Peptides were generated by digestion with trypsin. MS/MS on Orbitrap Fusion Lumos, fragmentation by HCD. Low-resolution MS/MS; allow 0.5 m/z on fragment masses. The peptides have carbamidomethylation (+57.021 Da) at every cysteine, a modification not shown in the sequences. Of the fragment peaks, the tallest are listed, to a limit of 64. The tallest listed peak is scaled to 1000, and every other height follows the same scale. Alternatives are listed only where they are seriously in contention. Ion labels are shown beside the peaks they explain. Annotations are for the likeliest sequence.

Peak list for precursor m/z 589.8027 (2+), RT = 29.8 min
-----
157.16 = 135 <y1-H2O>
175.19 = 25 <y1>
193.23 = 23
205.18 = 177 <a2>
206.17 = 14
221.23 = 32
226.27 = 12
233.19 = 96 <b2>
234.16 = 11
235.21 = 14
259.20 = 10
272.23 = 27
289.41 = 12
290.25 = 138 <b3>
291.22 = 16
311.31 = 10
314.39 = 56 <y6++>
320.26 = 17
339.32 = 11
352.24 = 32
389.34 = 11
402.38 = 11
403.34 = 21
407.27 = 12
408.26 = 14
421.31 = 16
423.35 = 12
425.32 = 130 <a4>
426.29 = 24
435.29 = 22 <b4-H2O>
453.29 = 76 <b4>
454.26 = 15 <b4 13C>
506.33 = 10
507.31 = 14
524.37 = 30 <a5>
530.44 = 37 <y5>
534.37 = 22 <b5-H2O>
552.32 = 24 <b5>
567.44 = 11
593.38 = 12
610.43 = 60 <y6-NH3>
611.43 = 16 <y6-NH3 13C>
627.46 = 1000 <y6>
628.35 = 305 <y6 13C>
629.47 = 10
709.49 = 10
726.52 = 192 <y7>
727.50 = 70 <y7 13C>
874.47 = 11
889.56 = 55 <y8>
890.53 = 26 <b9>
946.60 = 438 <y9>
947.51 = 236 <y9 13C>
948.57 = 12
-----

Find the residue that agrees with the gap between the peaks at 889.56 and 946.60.
Delta = 57.04; match: glycine (G) (residue mass 57.02).

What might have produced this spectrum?
TMGYVPGAINR
P(correct): 0.99

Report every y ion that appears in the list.
y1, y5, y6, y7, y8 and y9.

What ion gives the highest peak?
The peak at m/z 627.46 is y6: the last 6 residues (PGAINR), charge 1+.

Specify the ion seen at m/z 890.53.
The m/z 890.53 peak is b9, meaning the first 9 residues (TMGYVPGAI), charge 1+.